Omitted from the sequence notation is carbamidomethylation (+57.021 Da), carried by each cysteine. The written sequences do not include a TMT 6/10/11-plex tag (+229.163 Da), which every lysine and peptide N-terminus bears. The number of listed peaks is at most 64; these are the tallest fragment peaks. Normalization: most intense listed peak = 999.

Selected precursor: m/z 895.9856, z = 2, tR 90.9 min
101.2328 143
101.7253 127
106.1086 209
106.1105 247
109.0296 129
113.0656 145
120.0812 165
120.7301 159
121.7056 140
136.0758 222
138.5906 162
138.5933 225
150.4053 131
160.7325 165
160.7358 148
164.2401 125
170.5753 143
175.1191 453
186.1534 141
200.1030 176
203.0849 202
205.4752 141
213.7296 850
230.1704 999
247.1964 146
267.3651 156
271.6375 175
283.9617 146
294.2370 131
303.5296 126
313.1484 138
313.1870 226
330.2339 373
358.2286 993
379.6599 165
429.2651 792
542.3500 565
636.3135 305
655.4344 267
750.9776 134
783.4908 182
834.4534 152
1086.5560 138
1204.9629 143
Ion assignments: y1 175.1191, cleaved tag 230.1704, internal LQA 313.1870, a1 330.2339, b1 358.2286, b2 429.2651, b3 542.3500, y6 636.3135, b4 655.4344, b5 783.4908
Peptide: QALLQAVSDAMASTR
Certainty: 0.99
Modified residues: only the fixed ones
Chemical formula: C72[13C]4H132N21[15N]O25S
Monoisotopic mass: 1789.9559 Da
Bonds covered: 7 of 14
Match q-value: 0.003
Protein: Glycylpeptide N-tetradecanoyltransferase (Nmt, O61613)
Position in protein: 71-85
Taxon: Drosophila melanogaster
Residues the ladder does not order: A6-D9, A10-T14

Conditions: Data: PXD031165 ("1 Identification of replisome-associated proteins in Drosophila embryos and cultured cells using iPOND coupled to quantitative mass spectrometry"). The sample derives from Drosophila melanogaster. Conditions of this sample: material: whole embryos; time: 3-5 h after egg laying (post-MZT); extract: iPOND streptavidin pull-down of EdU-labelled nascent chromatin; multiplexed conditions: EdU pulse and thymidine chase replicates. Proteins were subjected to digestion with trypsin. For these spectra the fragmentation method was HCD.